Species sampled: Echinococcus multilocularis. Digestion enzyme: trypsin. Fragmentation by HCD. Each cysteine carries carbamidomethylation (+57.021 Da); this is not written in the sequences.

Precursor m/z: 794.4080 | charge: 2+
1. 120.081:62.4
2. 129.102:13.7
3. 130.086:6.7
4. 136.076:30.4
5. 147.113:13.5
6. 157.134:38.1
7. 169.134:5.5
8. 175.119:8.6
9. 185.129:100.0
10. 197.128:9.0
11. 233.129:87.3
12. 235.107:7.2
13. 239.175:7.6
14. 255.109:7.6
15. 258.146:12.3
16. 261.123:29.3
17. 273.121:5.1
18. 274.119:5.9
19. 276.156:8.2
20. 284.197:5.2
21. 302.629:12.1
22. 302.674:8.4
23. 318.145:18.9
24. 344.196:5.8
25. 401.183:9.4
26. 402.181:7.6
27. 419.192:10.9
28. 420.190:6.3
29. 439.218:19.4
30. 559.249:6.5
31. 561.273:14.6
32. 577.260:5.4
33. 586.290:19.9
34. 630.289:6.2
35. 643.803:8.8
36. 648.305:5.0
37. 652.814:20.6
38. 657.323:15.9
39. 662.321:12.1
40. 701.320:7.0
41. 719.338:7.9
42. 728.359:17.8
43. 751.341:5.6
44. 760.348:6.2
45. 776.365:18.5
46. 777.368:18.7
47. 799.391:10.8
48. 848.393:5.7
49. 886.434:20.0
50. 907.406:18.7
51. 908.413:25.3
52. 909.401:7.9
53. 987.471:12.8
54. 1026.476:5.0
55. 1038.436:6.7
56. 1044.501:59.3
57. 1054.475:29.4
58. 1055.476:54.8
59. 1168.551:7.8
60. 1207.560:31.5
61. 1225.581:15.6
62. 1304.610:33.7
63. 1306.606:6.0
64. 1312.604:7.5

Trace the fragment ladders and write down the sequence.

In neutral form, the 2+ precursor at m/z 794.4080 has a mass of 1586.801 Da.

y series, C-terminal residue first, counted from water plus a proton (19.018):
y1 147.113: +128.095 = K
y2 276.156: +129.043 = E
y3 439.218: +163.062 = Y
y4 586.290: +147.072 = F
y5 657.323: +71.033 = A
y6 728.359: +71.036 = A
y7 799.391: +71.032 = A
y8 886.434: +87.043 = S
y9 987.471: +101.037 = T
y10 1044.501: +57.030 = G
y11 1207.560: +163.059 = Y
y12 1304.610: +97.050 = P
Taking the last y ion from MH+ leaves 283.20 = a stretch that the mass alone does not identify

b ions read from the N-terminal end; the starting point is a proton (1.007):
b2 185.129: +184.122 = perhaps A + L/I (order unknown)
b3 284.197: +99.068 = V

Combined: [184.122 Da]VPYGTSAAAFYEK. These steps give only the mass of each gap.

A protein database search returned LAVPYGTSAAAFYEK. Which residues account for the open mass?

184.122 Da is LA, whose residues add up to 184.121.
Total: 1586.798 Da calculated, 1586.801 Da from the precursor.

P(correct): 99%
Annotation:
| m/z | ion |
|---|---|
| 185.13 | b2 |
| 233.13 | internal PY-CO |
| 120.08 | Imm-F |
| 1044.50 | y10 |
| 157.13 | a2 |
| 1304.61 | y12 |
| 1207.56 | y11 |
| 136.08 | Imm-Y |
| 261.12 | internal PY |
| 652.81 | y12++ |
| 886.43 | y8 |
| 586.29 | y4 |
| 439.22 | y3 |
| 318.15 | internal PYG |
| 728.36 | y6 |
| 657.32 | y5 |
| 129.10 | y1-H2O |
| 147.11 | y1 |
| 987.47 | y9 |
| 258.15 | y2-H2O |
| 419.19 | internal PYGT |
| 799.39 | y7 |
| 197.13 | internal VP |
| 643.80 | y12-H2O++ |
| 276.16 | y2 |
| 130.09 | y1-NH3 |
| 169.13 | internal VP-CO |
| 577.26 | internal PYGTSA |
| 284.20 | b3 |
| 1026.48 | y10-H2O |
Apparently also in the isolation window: GAFSGIFMNTGGGGASR [z=2] - y1 175.12, b5 420.19, y7 561.27, y8 662.32, y9 776.37, y10 907.41, y11 1054.48